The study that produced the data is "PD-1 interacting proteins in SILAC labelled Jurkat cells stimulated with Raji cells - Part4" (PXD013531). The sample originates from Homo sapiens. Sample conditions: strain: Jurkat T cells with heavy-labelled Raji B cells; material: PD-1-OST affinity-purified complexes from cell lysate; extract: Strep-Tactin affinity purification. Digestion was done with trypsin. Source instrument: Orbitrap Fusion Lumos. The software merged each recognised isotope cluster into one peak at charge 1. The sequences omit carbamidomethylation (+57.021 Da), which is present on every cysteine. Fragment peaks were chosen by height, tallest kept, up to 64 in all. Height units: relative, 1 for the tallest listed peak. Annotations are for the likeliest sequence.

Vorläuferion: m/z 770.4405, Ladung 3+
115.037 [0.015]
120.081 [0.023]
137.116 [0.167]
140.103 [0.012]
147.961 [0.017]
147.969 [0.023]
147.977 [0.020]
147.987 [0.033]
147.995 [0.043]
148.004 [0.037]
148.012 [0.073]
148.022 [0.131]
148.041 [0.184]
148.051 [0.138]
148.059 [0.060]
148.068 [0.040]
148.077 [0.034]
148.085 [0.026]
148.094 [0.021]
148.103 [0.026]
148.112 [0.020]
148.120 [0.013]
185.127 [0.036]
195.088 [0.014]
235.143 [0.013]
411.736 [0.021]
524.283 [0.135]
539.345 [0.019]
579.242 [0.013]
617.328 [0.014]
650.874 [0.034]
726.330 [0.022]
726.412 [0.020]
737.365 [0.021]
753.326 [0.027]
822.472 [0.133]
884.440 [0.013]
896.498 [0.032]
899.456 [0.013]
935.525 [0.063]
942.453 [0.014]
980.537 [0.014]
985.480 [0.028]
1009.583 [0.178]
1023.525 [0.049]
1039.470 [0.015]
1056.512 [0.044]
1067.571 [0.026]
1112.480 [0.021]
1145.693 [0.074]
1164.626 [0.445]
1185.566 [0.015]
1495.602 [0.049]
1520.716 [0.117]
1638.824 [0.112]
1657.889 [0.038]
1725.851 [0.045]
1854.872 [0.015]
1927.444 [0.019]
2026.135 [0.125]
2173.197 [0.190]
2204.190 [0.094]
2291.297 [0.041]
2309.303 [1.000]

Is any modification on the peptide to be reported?
The answer is yes: a heavy SILAC label on K1, a heavy SILAC label on K10 and a heavy SILAC label on R21.

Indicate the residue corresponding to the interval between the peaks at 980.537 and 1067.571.
Peak-to-peak difference 87.034; matches serine (S), residue mass 87.032.

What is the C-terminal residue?
R, that is, arginine.

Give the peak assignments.
2309.303: precursor | 1164.626: y_11 | 2173.197: y_20 | 1009.583: b_9 | 822.472: y_7 | 2026.135: b_19 | 1145.693: b_10 | 935.525: y_17++ | 1657.889: y_15 | 185.127: y_1 | 650.874: y_12++ | 896.498: b_8 | 1067.571: y_10 | 120.081: Imm-F | 411.736: y_7++ | 539.345: b_5 | 980.537: y_9

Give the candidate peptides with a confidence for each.
K[Label:13C(6)15N(2)]FGVVLDEIK[Label:13C(6)15N(2)]PSSAPELQAVR[Label:13C(6)15N(4)] (99%)

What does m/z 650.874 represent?
Ion: y_12++. m/z: 650.874. Corresponds to the last 12 residues (KPSSAPELQAVR), charge 2+.